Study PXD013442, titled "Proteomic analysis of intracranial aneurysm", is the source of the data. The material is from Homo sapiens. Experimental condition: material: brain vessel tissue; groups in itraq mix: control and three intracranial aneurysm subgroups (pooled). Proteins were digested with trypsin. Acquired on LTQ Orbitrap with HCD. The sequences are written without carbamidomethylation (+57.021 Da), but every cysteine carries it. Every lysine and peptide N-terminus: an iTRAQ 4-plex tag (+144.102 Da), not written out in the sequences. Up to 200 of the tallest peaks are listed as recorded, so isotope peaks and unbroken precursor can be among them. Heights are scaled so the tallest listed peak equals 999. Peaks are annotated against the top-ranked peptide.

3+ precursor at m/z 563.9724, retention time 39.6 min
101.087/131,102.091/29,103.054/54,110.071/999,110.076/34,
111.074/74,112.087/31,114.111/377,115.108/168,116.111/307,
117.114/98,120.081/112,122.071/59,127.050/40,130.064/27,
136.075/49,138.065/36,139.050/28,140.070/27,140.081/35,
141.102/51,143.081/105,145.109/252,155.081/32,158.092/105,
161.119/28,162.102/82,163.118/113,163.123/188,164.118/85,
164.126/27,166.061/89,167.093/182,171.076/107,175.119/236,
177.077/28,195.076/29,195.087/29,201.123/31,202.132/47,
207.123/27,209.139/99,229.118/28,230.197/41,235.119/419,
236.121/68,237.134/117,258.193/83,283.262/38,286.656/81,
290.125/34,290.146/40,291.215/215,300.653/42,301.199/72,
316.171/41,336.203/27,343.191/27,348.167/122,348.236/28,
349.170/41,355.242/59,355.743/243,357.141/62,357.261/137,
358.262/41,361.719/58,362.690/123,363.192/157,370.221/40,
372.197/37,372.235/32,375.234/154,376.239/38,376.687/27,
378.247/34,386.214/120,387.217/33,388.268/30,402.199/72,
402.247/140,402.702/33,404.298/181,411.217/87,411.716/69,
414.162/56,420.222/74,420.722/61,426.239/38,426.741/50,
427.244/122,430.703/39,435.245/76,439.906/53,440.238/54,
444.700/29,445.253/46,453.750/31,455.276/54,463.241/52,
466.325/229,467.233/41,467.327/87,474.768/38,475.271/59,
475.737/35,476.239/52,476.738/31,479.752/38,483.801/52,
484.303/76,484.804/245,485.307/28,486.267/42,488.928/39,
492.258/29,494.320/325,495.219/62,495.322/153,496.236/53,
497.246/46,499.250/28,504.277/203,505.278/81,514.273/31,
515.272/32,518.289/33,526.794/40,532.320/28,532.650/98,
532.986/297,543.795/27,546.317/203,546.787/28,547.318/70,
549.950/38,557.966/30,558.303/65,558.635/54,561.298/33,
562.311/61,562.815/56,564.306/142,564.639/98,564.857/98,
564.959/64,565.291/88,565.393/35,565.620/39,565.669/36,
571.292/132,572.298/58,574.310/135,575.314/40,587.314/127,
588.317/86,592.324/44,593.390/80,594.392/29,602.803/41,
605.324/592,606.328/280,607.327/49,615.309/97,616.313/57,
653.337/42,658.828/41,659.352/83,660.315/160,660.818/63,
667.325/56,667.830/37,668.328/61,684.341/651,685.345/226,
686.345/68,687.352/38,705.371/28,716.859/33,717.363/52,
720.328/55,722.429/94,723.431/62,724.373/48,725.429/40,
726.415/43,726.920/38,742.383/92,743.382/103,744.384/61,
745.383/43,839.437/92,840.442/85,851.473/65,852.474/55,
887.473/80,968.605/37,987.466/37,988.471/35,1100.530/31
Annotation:
  110.07 Imm-H
  111.07 Imm-H+i
  112.09 Imm-R-NH3
  114.11 tag reporter
  115.11 tag reporter
  116.11 tag reporter
  117.11 tag reporter
  145.11 intact tag
  158.09 y1-NH3
  175.12 y1
  230.20 a1
  258.19 b1
  336.20 internal VHV
  357.26 b2
  358.26 b2+i
  361.72 b5^2
  362.69 y6-H2O^2
  375.23 y3
  376.24 y3+i
  411.22 y7-H2O^2
  411.72 y7-H2O^2+i
  420.22 y7^2
  420.72 y7^2+i
  426.24 b6^2
  466.33 a3
  467.33 a3+i
  474.77 b7^2
  475.74 y8-H2O^2
  486.27 y4-H2O
  494.32 b3
  495.22 internal HVEE
  495.32 b3+i
  504.28 y4
  505.28 y4+i
  557.97 precursor-H2O^3
  565.39 a4
  587.31 y5-H2O
  588.32 y5-H2O+i
  593.39 b4
  594.39 b4+i
  605.32 y5
  606.33 y5+i
  607.33 y5+2i
  667.33 y11^2
  667.83 y11^2+i
  716.86 y12^2
  717.36 y12^2+i
  722.43 b5
  723.43 b5+i
  724.37 y6-H2O
  742.38 y6
  839.44 y7
  840.44 y7+i
  851.47 b6
  852.47 b6+i
Rank 1: LVHVEEPHTETVR
Confidence: 99%
Elemental formula: C71[13C]3H120N21[15N]O23
Theoretical neutral mass: 1688.8968 Da
Precursor error: -0.8 ppm
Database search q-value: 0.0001
From protein: Alpha-2-macroglobulin (A2M, P01023)
Location: 720-732
Taxon: Homo sapiens